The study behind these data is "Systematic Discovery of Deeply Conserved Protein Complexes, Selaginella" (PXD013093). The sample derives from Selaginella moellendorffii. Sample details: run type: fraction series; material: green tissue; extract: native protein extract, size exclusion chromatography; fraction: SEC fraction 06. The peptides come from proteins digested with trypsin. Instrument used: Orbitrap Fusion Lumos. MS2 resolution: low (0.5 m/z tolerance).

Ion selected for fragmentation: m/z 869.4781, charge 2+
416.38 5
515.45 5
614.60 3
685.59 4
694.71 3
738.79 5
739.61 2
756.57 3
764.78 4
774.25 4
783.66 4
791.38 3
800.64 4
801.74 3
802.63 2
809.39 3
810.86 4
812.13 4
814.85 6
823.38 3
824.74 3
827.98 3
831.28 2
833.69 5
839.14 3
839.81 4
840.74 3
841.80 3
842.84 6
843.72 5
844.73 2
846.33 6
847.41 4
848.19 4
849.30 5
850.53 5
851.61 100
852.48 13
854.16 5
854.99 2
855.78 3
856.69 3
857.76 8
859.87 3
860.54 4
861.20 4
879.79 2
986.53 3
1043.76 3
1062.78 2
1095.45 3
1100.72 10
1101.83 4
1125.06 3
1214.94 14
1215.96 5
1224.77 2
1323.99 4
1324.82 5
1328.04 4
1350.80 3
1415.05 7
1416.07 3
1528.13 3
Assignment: PILSLNGNEDAVVGALR, probability 0.99
Modified residues: none
Chemical formula: C75H128N22O25
Error: -0.3 ppm
Explained intensity: 17%
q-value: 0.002
Neutral mass: 1736.942 Da
What each peak is: 1214.94: y12+, 1100.72: y11+, 515.45: y5+, 416.38: y4+, 1215.96: y12+ isotope, 783.66: y8-NH3+, 685.59: y7+, 1101.83: y11+ isotope, 800.64: y8+, 614.60: y6+, 1043.76: y10+